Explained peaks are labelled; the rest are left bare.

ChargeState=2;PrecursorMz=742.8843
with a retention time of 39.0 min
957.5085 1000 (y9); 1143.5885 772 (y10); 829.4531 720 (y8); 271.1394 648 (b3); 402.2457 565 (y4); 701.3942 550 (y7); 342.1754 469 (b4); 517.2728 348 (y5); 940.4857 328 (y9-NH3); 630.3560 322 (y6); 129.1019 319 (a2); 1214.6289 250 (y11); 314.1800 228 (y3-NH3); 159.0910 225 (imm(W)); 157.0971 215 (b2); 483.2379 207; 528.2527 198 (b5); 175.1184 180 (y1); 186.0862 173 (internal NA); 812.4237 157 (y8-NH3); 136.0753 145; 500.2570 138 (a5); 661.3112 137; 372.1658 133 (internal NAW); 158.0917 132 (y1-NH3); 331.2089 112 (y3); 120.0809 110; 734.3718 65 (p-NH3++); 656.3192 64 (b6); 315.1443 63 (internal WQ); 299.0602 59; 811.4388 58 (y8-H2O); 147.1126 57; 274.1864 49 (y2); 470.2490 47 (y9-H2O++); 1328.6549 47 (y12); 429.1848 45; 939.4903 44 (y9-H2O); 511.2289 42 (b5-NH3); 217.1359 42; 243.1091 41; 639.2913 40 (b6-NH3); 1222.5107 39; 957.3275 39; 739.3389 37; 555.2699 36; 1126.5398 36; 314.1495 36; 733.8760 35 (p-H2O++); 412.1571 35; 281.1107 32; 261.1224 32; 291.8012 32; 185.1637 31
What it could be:
1. GVNAWQQALDAGVR	high
Mods: none
Elemental formula: C64H101N21O20
Calculated monoisotopic mass: 1483.7532 Da
Matched intensity: 88%
From protein: Trifunctional purine biosynthetic protein adenosine-3 (NEZAVI_LOCUS7005, A0A9P0H7S6)
Location: 932-945
Protein's organism: Nezara viridula
Neutral mass: 1483.754 Da

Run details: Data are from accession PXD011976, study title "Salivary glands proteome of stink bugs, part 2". Source organism: Nezara viridula. Recorded for this sample: material: salivary glands; sex and stage: mature female; extract: soluble protein extract, trypsin digest. Enzyme: trypsin. Analysis was carried out on Q Exactive Plus.